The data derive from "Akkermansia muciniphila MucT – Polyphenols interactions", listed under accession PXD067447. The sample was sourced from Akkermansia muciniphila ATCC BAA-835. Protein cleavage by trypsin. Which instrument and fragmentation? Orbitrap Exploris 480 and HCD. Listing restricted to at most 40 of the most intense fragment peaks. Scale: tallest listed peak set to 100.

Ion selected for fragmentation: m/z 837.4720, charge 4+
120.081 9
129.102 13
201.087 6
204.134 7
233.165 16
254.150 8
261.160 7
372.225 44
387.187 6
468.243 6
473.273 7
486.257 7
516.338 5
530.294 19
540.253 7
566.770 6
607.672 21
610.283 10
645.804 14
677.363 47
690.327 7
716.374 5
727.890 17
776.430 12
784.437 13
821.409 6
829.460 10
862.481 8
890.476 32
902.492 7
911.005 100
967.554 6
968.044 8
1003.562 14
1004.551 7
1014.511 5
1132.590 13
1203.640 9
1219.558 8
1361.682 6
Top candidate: VGETVVIKITNMQIPGVITEASPIPGADGKRR
Match confidence: fairly confident, 90%
Elemental formula: C146H252N42O45S; Theoretical neutral mass: 3345.8442 Da; Mass error: +4.4 ppm; Bond coverage: 9 of 31; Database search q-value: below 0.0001; Protein match: HlyD family efflux transporter periplasmic adaptor subunit (Amuc_0694, B2UPZ6); Residues the ladder does not order: V1-T4, V6-Q13, G16-V17, E20-D28, G29-R32
Fragment matches:
120.081 9 none
129.102 13 a2
201.087 6 internal EA
204.134 7 none
233.165 16 none
254.150 8 internal PGV
261.160 7 none
372.225 44 none
387.187 6 b4
468.243 6 b5-H2O
473.273 7 none
486.257 7 b5
516.338 5 y4
530.294 19 none
540.253 7 none
566.770 6 none
607.672 21 y18+++
610.283 10 none
645.804 14 none
677.363 47 y13++
690.327 7 none
716.374 5 none
727.890 17 y14++
776.430 12 none
784.437 13 y15++
821.409 6 none
829.460 10 none
862.481 8 y17++
890.476 32 none
902.492 7 y18-NH3++
911.005 100 y18++
967.554 6 y19++
968.044 8 none
1003.562 14 none
1004.551 7 none
1014.511 5 none
1132.590 13 none
1203.640 9 none
1219.558 8 none
1361.682 6 none
Probable co-eluting peptide: FIGTSSLDGNSASAAEINVFGTPAGK [z=3] - y2 204.13, b2 261.16, y4 372.23, y5 473.27, y6 530.29, y8 776.43, b8 821.41, y9 890.48, y10 1003.56, y12 1203.64